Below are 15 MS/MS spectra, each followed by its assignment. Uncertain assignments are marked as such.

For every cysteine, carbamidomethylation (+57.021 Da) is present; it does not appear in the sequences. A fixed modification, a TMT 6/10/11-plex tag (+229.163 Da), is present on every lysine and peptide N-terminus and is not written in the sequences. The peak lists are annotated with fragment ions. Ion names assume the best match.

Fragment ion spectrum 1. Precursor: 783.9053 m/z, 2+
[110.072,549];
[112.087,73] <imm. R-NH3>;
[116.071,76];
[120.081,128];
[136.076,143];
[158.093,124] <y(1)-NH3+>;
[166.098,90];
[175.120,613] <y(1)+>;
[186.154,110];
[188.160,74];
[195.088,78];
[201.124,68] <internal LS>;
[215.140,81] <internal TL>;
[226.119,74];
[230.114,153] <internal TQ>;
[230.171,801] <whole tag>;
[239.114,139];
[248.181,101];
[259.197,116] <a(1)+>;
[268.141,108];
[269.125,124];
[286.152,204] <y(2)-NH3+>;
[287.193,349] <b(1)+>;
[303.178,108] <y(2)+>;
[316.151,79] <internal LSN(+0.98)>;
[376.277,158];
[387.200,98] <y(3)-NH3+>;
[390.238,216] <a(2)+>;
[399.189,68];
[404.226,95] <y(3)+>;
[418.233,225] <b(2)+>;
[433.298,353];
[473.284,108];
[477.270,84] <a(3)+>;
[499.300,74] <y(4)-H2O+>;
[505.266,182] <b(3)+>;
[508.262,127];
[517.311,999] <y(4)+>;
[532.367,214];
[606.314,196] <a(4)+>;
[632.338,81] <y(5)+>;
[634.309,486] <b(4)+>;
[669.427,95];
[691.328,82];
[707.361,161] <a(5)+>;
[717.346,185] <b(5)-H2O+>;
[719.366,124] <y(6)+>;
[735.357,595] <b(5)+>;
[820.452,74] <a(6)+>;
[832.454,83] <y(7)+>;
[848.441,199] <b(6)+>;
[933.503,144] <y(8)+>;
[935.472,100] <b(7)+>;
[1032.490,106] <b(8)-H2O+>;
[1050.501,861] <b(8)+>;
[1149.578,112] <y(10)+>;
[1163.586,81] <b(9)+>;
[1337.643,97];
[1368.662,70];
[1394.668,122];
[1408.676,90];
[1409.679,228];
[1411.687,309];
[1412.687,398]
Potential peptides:
1. GMSETLSN(+0.98)LTQR | 99%
PTMs: deamidation on N8; Bonds covered: 11 of 11; Order not shown by the fragments: none

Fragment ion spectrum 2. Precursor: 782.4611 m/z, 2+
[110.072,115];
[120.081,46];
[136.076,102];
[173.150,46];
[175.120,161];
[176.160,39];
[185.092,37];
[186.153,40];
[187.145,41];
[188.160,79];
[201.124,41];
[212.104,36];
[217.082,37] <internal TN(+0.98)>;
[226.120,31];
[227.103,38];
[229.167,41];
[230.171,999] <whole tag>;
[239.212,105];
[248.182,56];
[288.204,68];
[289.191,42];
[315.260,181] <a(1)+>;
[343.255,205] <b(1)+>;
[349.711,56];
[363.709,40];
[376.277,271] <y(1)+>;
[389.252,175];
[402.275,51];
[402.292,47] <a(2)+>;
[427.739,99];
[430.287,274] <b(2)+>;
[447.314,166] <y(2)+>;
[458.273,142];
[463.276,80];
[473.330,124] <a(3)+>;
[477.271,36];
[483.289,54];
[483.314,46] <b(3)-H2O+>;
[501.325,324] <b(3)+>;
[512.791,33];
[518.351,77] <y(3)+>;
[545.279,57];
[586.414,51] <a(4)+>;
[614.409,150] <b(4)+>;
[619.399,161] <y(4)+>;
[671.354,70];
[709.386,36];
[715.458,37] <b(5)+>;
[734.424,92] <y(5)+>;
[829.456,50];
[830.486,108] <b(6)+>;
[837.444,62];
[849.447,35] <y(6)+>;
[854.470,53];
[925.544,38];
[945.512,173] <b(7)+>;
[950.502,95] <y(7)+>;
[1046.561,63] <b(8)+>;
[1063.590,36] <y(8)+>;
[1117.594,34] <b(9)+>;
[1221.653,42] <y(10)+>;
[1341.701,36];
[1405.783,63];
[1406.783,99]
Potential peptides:
1. LSAITN(+0.98)DTAAK | 90%
PTMs: deamidation on N6; Bonds covered: 10 of 10; Order not shown by the fragments: none

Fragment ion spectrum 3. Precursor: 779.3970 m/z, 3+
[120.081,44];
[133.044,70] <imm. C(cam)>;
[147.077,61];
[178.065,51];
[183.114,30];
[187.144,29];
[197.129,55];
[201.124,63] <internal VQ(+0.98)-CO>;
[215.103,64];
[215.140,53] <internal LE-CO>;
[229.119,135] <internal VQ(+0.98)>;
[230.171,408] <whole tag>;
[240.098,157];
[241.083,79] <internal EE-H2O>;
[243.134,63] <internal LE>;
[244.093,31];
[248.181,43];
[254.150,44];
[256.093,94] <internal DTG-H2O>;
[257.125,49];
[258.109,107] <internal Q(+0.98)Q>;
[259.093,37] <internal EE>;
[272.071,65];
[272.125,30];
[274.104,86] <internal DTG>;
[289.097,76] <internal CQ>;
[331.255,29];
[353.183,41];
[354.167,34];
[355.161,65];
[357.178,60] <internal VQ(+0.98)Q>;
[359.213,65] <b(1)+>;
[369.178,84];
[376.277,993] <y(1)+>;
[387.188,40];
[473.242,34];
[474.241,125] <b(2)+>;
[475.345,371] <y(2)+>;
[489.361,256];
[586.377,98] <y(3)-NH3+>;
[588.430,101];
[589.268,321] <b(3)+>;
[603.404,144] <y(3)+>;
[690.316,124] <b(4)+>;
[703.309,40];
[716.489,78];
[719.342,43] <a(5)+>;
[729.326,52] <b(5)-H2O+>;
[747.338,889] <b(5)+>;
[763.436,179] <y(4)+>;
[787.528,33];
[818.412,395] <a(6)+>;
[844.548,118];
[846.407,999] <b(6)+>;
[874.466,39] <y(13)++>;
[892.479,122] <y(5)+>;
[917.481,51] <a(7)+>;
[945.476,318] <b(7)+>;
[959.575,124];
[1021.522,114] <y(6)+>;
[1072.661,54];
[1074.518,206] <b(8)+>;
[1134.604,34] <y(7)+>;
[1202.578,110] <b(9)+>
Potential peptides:
1. EN(+0.98)DTGVVQ(+0.98)QLEECQVK | 95%
2. EN(+0.98)DTGVVQQ(+0.98)LEECQVK | 5%
Positional isomers that this scan does not fully resolve.
PTMs: deamidation on N2 and deamidation on Q8; Bonds covered: 15 of 15; Order not shown by the fragments: none

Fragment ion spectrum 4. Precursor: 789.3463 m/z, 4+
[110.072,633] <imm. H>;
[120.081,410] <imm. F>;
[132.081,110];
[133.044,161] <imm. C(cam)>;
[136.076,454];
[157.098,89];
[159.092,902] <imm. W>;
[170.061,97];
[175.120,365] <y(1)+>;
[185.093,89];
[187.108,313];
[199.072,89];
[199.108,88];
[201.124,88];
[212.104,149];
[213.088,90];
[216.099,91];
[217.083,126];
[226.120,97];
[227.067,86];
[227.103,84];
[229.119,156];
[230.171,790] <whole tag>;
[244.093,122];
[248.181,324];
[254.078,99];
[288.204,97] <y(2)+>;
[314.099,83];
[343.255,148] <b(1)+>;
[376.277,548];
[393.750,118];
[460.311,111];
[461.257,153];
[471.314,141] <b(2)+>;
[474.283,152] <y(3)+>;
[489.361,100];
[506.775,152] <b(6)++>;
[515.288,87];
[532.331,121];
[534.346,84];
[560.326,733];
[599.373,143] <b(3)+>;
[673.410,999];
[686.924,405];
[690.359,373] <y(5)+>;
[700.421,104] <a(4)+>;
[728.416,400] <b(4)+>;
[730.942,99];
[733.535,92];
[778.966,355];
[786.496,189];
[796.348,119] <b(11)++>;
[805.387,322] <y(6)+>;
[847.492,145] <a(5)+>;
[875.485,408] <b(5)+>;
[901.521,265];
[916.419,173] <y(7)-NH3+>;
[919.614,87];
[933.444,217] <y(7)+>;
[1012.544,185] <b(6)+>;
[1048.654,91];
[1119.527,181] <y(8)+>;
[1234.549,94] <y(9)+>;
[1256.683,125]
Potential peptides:
1. LQQEFHCCGSN(+0.98)NSQDWQDSEWIR | 65%
2. LQQEFHCCGSNN(+0.98)SQDWQDSEWIR | 25%
3. LQQEFHCCGSNNSQ(+0.98)DWQDSEWIR | 10%
Positional isomers that this scan does not fully resolve.

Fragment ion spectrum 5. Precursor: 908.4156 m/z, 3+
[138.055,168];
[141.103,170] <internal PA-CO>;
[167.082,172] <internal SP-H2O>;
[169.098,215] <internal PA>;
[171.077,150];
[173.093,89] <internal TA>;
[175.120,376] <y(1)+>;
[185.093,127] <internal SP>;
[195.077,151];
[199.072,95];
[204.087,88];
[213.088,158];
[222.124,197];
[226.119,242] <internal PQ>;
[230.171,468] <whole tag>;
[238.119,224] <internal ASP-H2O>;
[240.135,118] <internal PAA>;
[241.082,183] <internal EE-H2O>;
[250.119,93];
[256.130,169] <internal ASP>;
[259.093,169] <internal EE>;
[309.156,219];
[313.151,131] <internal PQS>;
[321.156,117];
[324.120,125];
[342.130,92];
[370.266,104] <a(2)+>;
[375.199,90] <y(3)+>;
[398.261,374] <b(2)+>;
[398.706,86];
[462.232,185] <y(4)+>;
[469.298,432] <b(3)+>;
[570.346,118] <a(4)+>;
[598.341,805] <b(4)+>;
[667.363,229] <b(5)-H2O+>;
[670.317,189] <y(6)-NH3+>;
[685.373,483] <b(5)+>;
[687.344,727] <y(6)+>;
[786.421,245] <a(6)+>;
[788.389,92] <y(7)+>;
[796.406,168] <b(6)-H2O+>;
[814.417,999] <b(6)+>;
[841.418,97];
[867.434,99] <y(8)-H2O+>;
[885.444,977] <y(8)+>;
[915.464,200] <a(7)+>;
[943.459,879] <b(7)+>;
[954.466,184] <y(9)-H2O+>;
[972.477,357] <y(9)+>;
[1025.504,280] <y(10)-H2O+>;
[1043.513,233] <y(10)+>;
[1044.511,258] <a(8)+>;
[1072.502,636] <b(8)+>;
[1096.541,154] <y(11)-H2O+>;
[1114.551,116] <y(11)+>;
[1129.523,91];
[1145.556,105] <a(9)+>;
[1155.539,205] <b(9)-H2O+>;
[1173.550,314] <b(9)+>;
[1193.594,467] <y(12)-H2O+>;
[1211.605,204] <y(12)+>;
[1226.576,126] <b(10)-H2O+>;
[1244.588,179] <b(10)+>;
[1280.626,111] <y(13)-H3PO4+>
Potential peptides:
1. PAAQ(+0.98)SEEETATS(+79.97)PAASPTPQSAER | 85%
2. PAAQ(+0.98)SEEETATSPAAS(+79.97)PTPQSAER | 5%
Positional isomers that this scan does not fully resolve.
PTMs: deamidation on Q4 and phosphorylation on S12; Bonds covered: 19 of 23; Order not shown by the fragments: P1-A2, T11-S12, P19-Q20, A22-E23

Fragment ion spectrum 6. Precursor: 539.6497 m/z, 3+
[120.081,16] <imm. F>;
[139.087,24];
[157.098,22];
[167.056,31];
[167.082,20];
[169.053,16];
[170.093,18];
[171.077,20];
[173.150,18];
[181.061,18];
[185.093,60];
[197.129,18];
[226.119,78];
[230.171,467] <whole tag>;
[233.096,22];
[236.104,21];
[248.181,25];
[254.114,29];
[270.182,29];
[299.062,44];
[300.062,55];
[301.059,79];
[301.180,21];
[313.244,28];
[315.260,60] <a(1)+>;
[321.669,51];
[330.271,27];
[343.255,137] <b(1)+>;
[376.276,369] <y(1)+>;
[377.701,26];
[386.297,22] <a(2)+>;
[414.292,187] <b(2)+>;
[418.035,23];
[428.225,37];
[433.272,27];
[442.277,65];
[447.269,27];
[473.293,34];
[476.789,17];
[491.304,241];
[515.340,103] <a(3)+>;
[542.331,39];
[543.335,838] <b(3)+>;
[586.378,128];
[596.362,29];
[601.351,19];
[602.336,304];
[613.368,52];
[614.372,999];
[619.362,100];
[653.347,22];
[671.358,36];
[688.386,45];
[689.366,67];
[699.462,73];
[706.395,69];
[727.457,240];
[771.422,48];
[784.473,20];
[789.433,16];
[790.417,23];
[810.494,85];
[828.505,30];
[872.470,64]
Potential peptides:
1. LAQ(+0.98)FVEHWK | 60%
2. LAQFVEHWK with an M+1 precursor | 30%
3. something else | 10%
The 1 Da shift has two readings: isotope or deamidation.

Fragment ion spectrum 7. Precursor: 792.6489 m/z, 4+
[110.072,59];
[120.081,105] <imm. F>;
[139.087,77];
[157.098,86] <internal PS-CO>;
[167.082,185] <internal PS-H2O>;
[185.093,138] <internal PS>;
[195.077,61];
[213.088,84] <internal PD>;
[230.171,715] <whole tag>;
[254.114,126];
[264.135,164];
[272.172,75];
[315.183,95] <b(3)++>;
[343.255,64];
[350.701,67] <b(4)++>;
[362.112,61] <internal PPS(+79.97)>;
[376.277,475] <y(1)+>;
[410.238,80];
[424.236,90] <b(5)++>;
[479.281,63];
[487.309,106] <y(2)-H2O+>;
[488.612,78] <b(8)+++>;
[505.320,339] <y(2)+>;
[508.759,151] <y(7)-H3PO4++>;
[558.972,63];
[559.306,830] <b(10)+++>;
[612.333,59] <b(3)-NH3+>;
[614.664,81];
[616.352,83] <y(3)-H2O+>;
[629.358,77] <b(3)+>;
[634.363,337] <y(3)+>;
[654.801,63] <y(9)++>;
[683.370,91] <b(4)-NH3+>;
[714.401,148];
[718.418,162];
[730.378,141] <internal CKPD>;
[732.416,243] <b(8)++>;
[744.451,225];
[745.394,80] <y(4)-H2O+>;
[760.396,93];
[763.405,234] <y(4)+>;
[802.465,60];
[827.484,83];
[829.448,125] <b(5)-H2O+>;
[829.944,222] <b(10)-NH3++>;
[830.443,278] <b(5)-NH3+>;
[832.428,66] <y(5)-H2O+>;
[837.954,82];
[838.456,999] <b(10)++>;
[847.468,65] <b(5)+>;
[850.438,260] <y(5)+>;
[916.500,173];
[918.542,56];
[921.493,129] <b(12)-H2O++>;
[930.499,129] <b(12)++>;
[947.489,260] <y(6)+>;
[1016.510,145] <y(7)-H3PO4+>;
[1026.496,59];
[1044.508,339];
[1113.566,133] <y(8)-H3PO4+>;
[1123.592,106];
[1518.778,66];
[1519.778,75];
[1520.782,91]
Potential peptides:
1. RNEAFVCKPDPSPPS(+79.97)PSEEEK | 98%
PTMs: phosphorylation on S15; Bonds covered: 12 of 20; Order not shown by the fragments: R1-E3, V6-K8, P9-D10, P11-S12, P13-S15

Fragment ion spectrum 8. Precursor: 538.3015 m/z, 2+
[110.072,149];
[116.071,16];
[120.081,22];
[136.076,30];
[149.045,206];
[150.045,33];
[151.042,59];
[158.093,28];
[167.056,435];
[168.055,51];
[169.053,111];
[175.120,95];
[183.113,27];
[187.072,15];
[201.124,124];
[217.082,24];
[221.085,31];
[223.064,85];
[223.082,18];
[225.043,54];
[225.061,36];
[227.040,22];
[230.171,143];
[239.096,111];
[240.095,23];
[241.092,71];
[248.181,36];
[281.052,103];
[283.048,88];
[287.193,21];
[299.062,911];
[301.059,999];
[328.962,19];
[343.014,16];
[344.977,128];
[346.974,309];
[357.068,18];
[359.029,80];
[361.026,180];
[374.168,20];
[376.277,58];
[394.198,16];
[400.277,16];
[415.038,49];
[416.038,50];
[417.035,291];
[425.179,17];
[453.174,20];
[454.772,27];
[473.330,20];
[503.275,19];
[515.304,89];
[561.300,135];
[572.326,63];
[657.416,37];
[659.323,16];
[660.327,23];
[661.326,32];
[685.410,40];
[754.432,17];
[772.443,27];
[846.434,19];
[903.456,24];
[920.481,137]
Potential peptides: unidentified

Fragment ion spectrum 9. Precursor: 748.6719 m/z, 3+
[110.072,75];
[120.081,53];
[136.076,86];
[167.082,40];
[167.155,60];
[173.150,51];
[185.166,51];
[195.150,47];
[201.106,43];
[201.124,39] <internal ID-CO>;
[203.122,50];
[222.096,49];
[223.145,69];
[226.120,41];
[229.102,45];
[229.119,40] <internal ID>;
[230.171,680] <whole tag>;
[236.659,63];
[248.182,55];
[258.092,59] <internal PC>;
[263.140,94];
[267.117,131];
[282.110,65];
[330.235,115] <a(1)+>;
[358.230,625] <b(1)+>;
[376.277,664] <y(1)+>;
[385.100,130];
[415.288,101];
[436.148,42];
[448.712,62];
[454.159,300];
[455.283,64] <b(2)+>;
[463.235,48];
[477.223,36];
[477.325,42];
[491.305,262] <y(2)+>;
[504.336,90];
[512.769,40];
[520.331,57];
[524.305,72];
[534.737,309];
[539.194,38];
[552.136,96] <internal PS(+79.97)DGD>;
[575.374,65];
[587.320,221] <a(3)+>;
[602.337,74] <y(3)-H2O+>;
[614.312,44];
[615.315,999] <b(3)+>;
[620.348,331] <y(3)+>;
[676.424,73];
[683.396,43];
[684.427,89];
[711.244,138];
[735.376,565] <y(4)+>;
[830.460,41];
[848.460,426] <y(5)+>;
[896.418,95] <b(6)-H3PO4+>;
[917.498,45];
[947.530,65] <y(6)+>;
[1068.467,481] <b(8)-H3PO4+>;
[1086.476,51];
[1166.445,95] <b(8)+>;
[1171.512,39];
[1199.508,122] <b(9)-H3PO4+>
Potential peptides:
1. QPCPS(+79.97)DGDMVIDEDK | 99%
PTMs: phosphorylation on S5; Bonds covered: 10 of 14; Order not shown by the fragments: P4-D8

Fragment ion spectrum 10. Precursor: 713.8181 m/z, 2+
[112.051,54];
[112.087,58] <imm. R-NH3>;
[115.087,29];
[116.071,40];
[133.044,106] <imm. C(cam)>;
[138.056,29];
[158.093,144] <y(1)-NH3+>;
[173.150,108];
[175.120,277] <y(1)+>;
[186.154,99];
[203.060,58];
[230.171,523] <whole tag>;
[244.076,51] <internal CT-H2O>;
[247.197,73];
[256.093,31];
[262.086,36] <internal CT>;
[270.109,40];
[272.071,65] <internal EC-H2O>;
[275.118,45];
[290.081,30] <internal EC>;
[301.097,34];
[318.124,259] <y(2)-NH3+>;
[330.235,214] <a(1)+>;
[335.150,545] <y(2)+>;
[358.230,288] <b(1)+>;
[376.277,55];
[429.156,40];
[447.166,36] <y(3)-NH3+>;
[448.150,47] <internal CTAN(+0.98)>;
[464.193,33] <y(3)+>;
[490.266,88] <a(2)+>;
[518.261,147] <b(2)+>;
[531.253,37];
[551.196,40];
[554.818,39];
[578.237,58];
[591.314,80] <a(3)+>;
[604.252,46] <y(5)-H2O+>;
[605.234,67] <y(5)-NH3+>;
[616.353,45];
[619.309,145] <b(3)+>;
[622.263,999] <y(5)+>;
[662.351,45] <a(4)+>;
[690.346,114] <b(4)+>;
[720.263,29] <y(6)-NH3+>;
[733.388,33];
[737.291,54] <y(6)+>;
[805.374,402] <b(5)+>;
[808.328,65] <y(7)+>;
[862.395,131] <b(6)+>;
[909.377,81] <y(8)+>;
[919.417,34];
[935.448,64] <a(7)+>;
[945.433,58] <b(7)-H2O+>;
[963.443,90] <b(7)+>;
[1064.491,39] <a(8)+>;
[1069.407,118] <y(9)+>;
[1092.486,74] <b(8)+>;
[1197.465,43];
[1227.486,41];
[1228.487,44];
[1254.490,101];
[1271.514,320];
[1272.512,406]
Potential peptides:
1. QCTAN(+0.98)GTECR | 99%
PTMs: deamidation on N5; Bonds covered: 9 of 9; Order not shown by the fragments: none

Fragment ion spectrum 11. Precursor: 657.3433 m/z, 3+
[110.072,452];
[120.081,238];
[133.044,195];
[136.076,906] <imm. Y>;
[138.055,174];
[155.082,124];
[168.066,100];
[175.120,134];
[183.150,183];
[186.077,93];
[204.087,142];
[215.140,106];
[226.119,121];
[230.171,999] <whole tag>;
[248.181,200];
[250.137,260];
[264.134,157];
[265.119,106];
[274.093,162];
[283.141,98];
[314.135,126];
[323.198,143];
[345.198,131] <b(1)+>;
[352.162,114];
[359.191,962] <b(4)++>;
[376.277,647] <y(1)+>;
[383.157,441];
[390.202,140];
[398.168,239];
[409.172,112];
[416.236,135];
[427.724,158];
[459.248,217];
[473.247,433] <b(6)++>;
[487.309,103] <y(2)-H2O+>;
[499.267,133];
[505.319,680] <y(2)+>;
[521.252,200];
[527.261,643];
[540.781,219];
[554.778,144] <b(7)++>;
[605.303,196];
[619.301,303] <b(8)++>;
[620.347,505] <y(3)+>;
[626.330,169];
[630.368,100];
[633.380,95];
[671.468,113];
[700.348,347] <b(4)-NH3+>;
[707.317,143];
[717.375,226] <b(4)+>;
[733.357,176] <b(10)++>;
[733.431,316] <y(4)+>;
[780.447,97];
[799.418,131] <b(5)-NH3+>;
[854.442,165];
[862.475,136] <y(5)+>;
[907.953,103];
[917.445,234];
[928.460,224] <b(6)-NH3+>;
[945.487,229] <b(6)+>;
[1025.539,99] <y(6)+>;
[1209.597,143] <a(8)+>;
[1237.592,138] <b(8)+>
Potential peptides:
1. N(+0.98)RTDVEYELDEK | 99%
PTMs: deamidation on N1; Bonds covered: 8 of 11; Order not shown by the fragments: R2-D4, V5-E6

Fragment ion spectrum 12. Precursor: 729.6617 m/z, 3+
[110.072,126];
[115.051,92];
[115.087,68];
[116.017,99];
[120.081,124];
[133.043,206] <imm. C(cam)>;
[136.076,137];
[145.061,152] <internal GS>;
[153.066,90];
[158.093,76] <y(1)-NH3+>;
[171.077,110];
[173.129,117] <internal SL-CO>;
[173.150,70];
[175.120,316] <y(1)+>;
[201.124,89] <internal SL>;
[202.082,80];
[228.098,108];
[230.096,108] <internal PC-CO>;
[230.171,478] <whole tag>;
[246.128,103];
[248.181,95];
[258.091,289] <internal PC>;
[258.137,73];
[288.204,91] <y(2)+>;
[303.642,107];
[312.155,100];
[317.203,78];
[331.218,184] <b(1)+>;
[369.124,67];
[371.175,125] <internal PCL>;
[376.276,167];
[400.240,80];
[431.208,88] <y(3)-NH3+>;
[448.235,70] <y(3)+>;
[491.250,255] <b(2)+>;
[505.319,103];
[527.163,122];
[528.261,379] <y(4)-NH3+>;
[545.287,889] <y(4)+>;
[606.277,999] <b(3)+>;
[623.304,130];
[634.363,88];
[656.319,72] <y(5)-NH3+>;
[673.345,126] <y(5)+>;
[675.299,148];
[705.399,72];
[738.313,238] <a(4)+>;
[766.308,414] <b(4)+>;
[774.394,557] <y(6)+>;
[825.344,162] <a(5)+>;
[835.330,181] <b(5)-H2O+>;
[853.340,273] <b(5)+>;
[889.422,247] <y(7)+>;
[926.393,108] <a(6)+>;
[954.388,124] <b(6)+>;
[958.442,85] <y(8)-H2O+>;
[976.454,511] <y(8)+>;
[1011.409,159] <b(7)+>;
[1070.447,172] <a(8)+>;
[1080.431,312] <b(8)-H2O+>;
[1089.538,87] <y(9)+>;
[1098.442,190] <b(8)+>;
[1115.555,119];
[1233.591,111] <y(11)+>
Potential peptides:
1. TCN(+0.98)CSTGSLSDTQPCLR | 99%
PTMs: deamidation on N3; Bonds covered: 16 of 16; Order not shown by the fragments: none

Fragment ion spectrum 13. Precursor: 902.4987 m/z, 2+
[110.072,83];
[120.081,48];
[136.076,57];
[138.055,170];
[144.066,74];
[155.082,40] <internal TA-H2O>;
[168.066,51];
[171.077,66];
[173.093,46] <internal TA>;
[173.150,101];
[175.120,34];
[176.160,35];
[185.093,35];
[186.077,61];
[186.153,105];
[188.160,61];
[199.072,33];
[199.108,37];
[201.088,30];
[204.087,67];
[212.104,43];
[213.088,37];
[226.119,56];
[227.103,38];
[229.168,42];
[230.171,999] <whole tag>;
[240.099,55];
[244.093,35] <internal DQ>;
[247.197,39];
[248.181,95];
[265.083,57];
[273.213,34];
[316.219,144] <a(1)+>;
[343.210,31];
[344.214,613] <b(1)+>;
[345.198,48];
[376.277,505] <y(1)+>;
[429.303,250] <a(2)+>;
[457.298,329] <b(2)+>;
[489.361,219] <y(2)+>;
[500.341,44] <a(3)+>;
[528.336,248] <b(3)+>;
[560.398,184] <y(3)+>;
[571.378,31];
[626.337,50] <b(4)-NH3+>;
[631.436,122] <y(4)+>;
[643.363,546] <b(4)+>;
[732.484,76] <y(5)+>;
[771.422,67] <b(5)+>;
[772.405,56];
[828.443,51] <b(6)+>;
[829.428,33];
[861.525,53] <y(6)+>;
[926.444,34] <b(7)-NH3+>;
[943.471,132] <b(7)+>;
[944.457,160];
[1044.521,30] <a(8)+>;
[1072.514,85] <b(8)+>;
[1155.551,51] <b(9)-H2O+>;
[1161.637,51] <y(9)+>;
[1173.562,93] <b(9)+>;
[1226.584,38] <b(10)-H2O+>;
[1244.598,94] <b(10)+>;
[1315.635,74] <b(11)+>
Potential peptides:
1. NLADQGN(+0.98)Q(+0.98)TAAIK | 75%
2. NLADQ(+0.98)GNQ(+0.98)TAAIK | 20%
Positional isomers that this scan does not fully resolve.

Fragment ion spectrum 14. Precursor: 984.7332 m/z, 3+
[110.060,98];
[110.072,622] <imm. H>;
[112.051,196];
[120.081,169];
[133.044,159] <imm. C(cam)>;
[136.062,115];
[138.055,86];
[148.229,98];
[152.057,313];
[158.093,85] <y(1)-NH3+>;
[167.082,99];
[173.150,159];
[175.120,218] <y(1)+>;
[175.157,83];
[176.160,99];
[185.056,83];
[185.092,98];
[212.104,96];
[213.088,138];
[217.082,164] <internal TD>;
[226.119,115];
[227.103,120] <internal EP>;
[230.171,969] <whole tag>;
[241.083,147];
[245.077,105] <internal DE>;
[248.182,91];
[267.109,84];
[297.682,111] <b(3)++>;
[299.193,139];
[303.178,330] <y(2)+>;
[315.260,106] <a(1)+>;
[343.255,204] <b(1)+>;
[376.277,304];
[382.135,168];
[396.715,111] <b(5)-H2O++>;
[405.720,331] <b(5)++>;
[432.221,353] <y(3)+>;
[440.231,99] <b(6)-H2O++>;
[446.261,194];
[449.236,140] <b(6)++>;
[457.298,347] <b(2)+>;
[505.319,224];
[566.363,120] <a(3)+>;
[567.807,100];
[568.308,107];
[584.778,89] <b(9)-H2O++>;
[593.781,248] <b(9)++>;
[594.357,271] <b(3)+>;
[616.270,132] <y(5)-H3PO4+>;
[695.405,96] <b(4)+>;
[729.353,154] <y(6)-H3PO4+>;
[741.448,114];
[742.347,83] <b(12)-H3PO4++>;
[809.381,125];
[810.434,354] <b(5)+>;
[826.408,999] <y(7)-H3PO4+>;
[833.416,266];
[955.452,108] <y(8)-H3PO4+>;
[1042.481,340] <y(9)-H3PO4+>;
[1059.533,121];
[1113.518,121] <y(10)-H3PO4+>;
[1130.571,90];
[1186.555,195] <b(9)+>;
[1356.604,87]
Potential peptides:
1. INHTDSSSDLS(+79.97)DCASEPLS(+79.97)DEQR | 85%
2. something else | 15%
PTMs: phosphorylation on S11 and phosphorylation on S19; Bonds covered: 10 of 22; Order not shown by the fragments: S7-D9, L10-D20

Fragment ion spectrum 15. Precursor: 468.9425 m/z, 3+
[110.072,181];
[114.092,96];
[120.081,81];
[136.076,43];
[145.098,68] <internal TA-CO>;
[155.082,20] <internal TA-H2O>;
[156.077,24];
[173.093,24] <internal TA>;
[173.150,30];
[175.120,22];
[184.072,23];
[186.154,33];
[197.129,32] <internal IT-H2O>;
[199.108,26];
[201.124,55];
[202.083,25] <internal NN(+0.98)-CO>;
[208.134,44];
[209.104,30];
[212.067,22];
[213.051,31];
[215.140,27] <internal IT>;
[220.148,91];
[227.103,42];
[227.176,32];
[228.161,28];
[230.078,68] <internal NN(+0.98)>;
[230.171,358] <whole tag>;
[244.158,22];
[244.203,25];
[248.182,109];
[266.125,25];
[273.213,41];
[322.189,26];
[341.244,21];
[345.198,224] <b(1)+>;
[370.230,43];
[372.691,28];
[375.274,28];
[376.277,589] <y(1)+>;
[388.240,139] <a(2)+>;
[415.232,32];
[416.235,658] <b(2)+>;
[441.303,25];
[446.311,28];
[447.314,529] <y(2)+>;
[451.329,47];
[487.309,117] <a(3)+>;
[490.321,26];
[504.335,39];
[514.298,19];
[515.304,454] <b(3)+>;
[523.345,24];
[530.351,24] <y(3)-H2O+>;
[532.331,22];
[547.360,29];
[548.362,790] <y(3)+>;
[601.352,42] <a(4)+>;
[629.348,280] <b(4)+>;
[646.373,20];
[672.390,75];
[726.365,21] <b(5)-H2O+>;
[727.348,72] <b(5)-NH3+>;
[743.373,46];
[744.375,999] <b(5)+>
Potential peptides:
1. DAVNN(+0.98)ITAK | 98%
PTMs: deamidation on N5; Bonds covered: 8 of 8; Order not shown by the fragments: none

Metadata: The sample analysed here came from Mus musculus.